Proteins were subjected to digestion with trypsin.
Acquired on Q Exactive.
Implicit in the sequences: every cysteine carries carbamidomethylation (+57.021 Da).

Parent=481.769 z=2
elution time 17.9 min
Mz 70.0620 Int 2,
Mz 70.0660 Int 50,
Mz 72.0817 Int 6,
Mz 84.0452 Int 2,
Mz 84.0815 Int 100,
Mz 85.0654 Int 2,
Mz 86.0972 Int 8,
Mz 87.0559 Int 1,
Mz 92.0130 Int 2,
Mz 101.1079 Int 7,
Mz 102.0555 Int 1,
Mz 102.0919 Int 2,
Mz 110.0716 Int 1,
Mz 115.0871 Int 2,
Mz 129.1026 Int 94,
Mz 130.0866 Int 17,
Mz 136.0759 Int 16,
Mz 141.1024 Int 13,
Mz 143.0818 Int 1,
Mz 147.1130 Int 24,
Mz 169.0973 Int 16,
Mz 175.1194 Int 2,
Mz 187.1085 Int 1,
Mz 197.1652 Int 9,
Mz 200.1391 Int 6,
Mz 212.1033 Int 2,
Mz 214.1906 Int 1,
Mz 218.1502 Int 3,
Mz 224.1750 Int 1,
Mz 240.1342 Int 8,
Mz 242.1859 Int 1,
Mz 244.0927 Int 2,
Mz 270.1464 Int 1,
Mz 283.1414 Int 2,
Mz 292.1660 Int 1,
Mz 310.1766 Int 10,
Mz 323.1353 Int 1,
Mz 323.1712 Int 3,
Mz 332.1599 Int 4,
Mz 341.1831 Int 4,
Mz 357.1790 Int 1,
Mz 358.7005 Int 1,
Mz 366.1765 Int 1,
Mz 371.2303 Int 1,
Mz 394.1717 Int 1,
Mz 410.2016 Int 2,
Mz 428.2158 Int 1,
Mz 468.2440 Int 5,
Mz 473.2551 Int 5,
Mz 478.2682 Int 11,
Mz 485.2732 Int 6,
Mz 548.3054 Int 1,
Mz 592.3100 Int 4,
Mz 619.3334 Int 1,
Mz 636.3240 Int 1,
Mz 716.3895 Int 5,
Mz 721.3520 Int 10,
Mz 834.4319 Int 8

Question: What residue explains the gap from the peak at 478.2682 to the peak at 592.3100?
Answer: Peak-to-peak difference 114.0418; matches asparagine (N), residue mass 114.0429.

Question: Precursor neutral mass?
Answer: Evaluating 2 × (m/z − 1.00728) gives 961.523 Da.

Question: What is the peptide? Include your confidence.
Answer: KEINAM(ox)LK (confidence 0.95)

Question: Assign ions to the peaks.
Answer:
mz,ion
84.0452,imm(E-H2O)
84.0815,imm(K-NH3)
86.0972,imm(L/I)
87.0559,imm(N)
101.1079,a1
102.0555,imm(E)
129.1026,y1-H2O
130.0866,y1-NH3
147.1130,y1
240.1342,b2-H2O
242.1859,y2-H2O
270.1464,b5-NH3 2+
357.1790,int EIN
371.2303,b3
428.2158,int EINA
468.2440,b4-NH3
473.2551,p-NH3 2+
478.2682,y4
485.2732,b4
592.3100,y5
834.4319,y7

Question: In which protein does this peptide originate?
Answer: Uncharacterized protein (PANT1444_LOCUS8260, A0A7S0EGW1), residues 37 to 44.

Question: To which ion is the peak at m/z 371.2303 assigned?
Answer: mz=371.2303; ion=b3; description=the first 3 residues (KEI), charge 1+

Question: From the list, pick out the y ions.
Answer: y1, y4, y5 and y7.

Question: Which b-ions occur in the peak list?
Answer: b3 and b4.